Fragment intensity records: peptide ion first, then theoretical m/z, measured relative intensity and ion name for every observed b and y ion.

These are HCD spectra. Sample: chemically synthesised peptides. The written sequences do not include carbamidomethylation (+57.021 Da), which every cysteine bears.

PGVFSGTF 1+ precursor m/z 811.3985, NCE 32
{155.081, 48} <b2>, {166.086, 6} <y1>, {254.150, 100} <b3>, {267.134, 5} <y2>, {324.155, 4} <y3>, {401.218, 27} <b4>
{411.187, 5} <y4>, {488.250, 15} <b5>, {545.272, 8} <b6>, {558.256, 10} <y5>, {646.320, 9} <b7>

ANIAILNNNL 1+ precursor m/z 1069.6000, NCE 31
{186.087, 21} <b2>, {246.145, 4} <y2>, {299.171, 65} <b3>, {360.188, 4} <y3>, {370.208, 100} <b4>, {483.293, 55} <b5>
{587.315, 8} <y5>, {596.377, 14} <b6>, {710.420, 6} <b7>, {824.462, 13} <b8>

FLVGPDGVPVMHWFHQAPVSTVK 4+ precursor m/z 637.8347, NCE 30
{147.113, 4} <y1>, {246.181, 2} <y2>, {261.160, 37} <b2>, {315.695, 2} <y6^2+>, {347.229, 2} <y3>, {360.228, 2} <b3>
{417.250, 2} <b4>, {434.261, 4} <y4>, {483.772, 2} <y9^2+>, {588.640, 11} <y15^3+>, {630.382, 12} <y6>, {650.346, 2} <y11^2+>
{686.351, 3} <b7>, {701.419, 7} <y7>, {711.363, 9} <y19^3+>, {718.875, 8} <y12^2+>, {730.370, 8} <y20^3+>, {763.393, 2} <y21^3+>
{784.396, 9} <y13^2+>, {801.409, 2} <b22^3+>, {829.478, 4} <y8>, {833.930, 4} <y14^2+>, {882.472, 100} <b9>, {931.990, 2} <y16^2+>
{960.501, 8} <y17^2+>, {966.537, 5} <y9>, {1018.015, 6} <y18^2+>, {1066.541, 1} <y19^2+>, {1095.052, 3} <y20^2+>, {1113.605, 4} <y10>
{1299.684, 3} <y11>